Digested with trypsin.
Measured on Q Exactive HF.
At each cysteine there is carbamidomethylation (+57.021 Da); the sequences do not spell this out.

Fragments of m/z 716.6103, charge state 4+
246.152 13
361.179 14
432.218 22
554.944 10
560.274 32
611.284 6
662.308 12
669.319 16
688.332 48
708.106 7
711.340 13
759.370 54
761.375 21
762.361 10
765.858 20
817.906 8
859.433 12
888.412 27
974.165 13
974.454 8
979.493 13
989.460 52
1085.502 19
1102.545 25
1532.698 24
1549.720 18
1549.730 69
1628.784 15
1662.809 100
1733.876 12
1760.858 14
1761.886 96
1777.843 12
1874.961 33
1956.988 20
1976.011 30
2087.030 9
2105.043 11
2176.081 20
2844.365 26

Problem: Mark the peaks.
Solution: {"y2 +AR": 246.152, "y3 +D": 361.179, "y4 +A": 432.218, "y5 +Q": 560.274, "y6 +Q": 688.332, "y7 +A": 759.370, "y8 +E": 888.412, "y9 +T": 989.460, "y10 +I": 1102.545, "b6": 762.361, "b10^2": 611.284, "b12^2 +TV": 711.340, "b13 +Q": 1549.730, "b14 +L": 1662.809, "b14^3": 554.944, "b15 +V": 1761.886, "b16 +I": 1874.961, "b17 +T": 1976.011, "b18 +E": 2105.043, "b19 +A": 2176.081, "y10-NH3": 1085.502, "b13-NH3": 1532.698, "b17-H2O^2": 979.493, "b18-H2O": 2087.030, "a15": 1733.876}

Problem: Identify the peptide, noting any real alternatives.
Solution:
1. KELEFDTDKDTVQLVITEAQQADAR - confident

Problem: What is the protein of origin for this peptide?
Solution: Laminin subunit gamma-2 (Lamc2, Q61092), residues 1061 to 1085.